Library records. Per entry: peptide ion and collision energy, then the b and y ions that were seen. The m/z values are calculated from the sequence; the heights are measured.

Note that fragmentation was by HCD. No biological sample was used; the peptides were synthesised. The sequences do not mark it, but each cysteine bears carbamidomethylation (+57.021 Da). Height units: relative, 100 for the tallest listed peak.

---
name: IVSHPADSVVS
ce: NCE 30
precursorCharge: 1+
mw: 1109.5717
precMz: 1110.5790
mass_to_charge: [213.160,437.251,534.303,605.341,674.336,720.367,807.400,811.394,898.427,906.468,1005.536]
intensity: [4,98,5,26,100,60,44,19,24,56,62]
label: ["b2","b4","b5","b6","y7","b7","b8","y8","y9","b9","b10"]

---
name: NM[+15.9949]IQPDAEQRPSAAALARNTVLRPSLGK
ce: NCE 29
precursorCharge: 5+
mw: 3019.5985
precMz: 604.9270
mass_to_charge: [147.113,159.113,204.134,262.086,375.170,499.307,501.303,503.228,522.986,608.027,660.060,702.747,745.761,769.440,807.782,840.133,882.819,911.536,1043.446]
intensity: [7,1,3,100,23,1,2,8,1,4,6,14,9,21,26,91,2,3,2]
label: ["y1","y3++","y2","b2","b3","y14+++","y5","b4","y15+++","y18+++","y19+++","y20+++","y21+++","y22+++","y23+++","y24+++","y25+++","y18++","b9"]

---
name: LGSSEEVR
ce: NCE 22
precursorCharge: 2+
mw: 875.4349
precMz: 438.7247
mass_to_charge: [171.113,175.119,258.145,274.187,310.156,353.672,382.183,403.230,474.219,532.273,603.262,619.305,706.337,763.358]
intensity: [45,5,14,5,2,21,2,12,2,22,1,33,73,100]
label: ["b2","y1","b3","y2","y5++","y6++","y7++","y3","b5","y4","b6","y5","y6","y7"]

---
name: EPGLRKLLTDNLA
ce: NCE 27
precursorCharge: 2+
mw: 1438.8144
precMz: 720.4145
mass_to_charge: [203.139,227.103,317.182,533.257,562.327,607.367,619.349,646.341,655.893,675.891,681.404,794.488,907.572,1008.620,1123.647,1237.690]
intensity: [10,3,5,4,22,8,25,5,100,59,5,9,12,4,13,6]
label: ["y2","b2","y3","y5","b10++","y11++","b11++","y6","y12++","b12++","b6","b7","b8","b9","b10","b11"]

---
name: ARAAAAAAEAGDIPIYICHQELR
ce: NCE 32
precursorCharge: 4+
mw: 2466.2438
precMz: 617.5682
mass_to_charge: [175.119,221.132,256.651,288.203,292.169,327.688,370.220,392.209,417.246,421.701,427.728,441.257,443.564,478.243,512.294,513.752,545.304,559.774,583.331,616.316,618.820,654.368,664.843,676.339,682.363,721.385,778.898,783.411,807.409,842.394,842.927,854.448,907.449,955.478,1026.496,1118.541,1120.560,1231.625,1328.678]
intensity: [7,1,3,11,13,13,2,11,3,3,2,6,6,2,32,2,8,25,71,7,1,52,100,1,13,14,4,32,15,23,7,2,3,19,15,24,6,6,26]
label: ["y1","b5++","b6++","y2","b7++","b8++","b4","b9++","y3","y6++","b10++","b5","y10+++","y7++","b6","b12++","y4","y8++","b7","y9++","b14++","b8","y10++","y18+++","y5","y11++","y12++","b9","y13++","y6","y14++","b10","y15++","y7","b12","y8","y21++","y9","y10"]

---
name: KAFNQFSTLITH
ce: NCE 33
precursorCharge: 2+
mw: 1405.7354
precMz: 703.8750
mass_to_charge: [156.077,200.139,257.124,347.208,370.208,461.251,483.293,584.340,589.309,626.340,671.372,736.378,818.441,823.410,946.499,1037.542,1060.542,1150.625,1207.611,1251.673,1278.648]
intensity: [100,3,27,2,4,1,2,1,1,1,3,2,2,1,1,5,1,3,1,2,1]
label: ["y1","b2","y2","b3","y3","b4","y4","y5","b5","b11++","y6","b6","y7","b7","y8","b9","y9","b10","y10","b11","y11"]

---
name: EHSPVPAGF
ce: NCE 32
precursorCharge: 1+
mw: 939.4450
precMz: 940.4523
mass_to_charge: [267.109,354.141,391.198,550.262,587.319]
intensity: [43,34,100,29,18]
label: ["b2","b3","y4","b5","y6"]

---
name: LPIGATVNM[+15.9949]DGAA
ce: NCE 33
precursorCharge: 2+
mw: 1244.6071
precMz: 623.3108
mass_to_charge: [161.092,211.144,324.228,381.250,452.287,553.334,652.403,766.446,1085.530]
intensity: [60,56,32,12,100,30,43,69,18]
label: ["y2","b2","b3","b4","b5","b6","b7","b8","b11"]

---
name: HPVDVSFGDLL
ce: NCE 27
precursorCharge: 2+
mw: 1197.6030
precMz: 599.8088
mass_to_charge: [132.102,235.119,245.186,477.719,548.283,635.315,782.383,839.405,954.432,1067.516]
intensity: [14,5,15,6,8,18,7,7,100,18]
label: ["y1","b2","y2","b9++","b5","b6","b7","b8","b9","b10"]

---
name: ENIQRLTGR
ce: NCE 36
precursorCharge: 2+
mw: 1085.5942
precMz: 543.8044
mass_to_charge: [175.119,232.140,244.093,301.690,333.188,357.177,365.720,422.262,446.272,479.283,602.373,641.337,730.432,754.421,855.468,912.490]
intensity: [55,29,89,5,41,11,9,18,61,100,3,22,2,6,10,25]
label: ["y1","y2","b2","y5++","y3","b3","y6++","y7++","y4","y8++","y5","b5","y6","b6","b7","b8"]

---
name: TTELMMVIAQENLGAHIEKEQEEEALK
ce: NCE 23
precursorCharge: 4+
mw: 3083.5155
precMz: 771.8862
mass_to_charge: [147.113,203.103,260.197,331.234,332.145,445.229,494.919,537.606,575.300,576.270,589.319,613.315,616.804,656.329,673.346,699.015,707.310,718.362,722.694,741.875,760.389,777.394,793.411,805.905,806.379,837.092,846.420,862.447,880.772,918.466,919.463,919.468,961.481,975.463,983.989,990.500,991.490,1048.019,1083.537,1140.079,1189.614,1255.134,1320.654]
intensity: [5,41,2,3,33,34,2,2,2,22,2,5,2,8,3,27,15,6,71,5,100,5,56,26,33,65,2,9,45,23,40,40,33,5,30,4,8,25,55,30,12,5,3]
label: ["y1","b2","y2","y3","b3","b4","y12+++","y14+++","y15+++","b5","y5","y16+++","y10++","y17+++","y11++","y18+++","b6","y6","y19+++","y12++","y20+++","y13++","y21+++","y14++","b7","y22+++","y7","y15++","y23+++","y24+++","b8","y16++","y25+++","y8","y17++","b9","b18++","y18++","y19++","y20++","y21++","y22++","y23++"]